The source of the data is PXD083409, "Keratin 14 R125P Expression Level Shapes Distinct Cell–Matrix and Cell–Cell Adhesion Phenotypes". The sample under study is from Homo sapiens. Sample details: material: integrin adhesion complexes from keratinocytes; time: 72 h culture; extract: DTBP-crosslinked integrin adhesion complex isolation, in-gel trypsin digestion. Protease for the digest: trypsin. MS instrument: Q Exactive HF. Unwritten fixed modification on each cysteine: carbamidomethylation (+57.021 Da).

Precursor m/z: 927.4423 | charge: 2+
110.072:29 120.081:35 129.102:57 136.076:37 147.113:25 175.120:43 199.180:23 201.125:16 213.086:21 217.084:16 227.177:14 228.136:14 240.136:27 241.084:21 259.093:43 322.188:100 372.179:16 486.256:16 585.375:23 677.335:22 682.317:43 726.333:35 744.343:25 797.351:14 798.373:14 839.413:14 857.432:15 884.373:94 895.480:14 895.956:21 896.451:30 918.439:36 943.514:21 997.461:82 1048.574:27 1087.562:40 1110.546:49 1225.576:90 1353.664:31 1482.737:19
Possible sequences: {"[Acetyl]-TDLEKDIISDTSGDFR": "fairly high"}
Mods: acetylation on the N-terminus; Calculated mass: 1852.8691 Da; Precursor mass error: +0.5 ppm; Bonds covered: 11 of 15; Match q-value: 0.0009; Residues the ladder does not order: T1-D2, T11-D14
Peaks accounted for: immonium F = 120.081, y1 = 175.120, int. II-CO = 199.180, int. IS = 201.125, int. DT = 217.084, int. II = 227.177, b2-H2O = 241.084, b2 = 259.093, y2 = 322.188, b3 = 372.179, int. DLEK = 486.256, y12++ = 677.335, y6 = 682.317, b6-H2O = 726.333, b6 = 744.343, y7 = 797.351, b7-H2O = 839.413, b7 = 857.432, y8 = 884.373, prec-H2O++ = 918.439, y9 = 997.461, y10 = 1110.546, y11 = 1225.576, y12 = 1353.664